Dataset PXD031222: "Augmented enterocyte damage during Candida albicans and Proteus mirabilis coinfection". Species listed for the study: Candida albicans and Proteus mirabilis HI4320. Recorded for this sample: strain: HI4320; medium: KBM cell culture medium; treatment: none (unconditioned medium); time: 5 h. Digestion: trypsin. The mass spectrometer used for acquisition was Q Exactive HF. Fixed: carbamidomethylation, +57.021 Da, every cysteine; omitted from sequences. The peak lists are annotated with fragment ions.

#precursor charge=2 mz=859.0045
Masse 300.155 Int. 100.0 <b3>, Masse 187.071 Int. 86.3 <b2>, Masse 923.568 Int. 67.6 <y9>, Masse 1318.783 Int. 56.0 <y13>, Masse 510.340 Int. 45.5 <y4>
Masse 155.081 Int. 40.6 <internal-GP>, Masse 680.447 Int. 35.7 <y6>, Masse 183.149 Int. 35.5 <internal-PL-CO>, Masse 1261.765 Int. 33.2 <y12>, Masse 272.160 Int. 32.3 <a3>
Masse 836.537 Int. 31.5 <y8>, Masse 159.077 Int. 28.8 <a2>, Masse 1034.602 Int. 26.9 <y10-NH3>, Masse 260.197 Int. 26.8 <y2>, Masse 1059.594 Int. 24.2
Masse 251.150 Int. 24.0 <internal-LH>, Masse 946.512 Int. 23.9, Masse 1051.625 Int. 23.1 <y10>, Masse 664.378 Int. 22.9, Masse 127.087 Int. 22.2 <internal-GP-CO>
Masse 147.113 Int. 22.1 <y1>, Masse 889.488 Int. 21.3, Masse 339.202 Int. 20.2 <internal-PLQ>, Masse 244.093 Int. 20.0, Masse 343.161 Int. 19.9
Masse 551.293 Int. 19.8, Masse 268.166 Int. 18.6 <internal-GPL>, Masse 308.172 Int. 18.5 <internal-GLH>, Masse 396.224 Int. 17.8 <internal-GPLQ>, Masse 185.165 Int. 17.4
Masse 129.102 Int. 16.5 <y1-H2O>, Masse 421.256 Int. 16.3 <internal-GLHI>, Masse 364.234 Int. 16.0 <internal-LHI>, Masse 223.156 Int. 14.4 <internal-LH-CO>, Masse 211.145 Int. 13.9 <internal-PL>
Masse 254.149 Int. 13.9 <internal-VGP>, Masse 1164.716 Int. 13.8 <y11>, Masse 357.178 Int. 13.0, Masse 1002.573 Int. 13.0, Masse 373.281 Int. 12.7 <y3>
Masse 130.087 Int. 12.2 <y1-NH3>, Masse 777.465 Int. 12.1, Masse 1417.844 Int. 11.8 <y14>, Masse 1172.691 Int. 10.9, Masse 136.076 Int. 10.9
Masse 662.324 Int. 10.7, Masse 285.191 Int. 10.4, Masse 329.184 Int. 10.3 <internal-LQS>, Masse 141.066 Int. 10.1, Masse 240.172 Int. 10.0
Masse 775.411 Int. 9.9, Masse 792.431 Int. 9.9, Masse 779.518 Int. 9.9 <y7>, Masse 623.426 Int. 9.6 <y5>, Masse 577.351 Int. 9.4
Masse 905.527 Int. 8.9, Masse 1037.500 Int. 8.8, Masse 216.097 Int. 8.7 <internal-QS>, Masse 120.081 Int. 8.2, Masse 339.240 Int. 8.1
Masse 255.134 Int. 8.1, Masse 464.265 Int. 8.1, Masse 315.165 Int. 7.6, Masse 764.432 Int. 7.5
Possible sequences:
#1 GEIVGPLQSGVGLHIIK (prob. 99%)
Calculated monoisotopic mass: 1715.9934 Da; Explained intensity: 73%; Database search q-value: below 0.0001; Source protein: Chaperone SurA (surA, B4F2I0); Protein positions: 257-273; Species: Proteus mirabilis; Precursor neutral mass: 1715.994 Da; Stretches of unproven order: G1-E2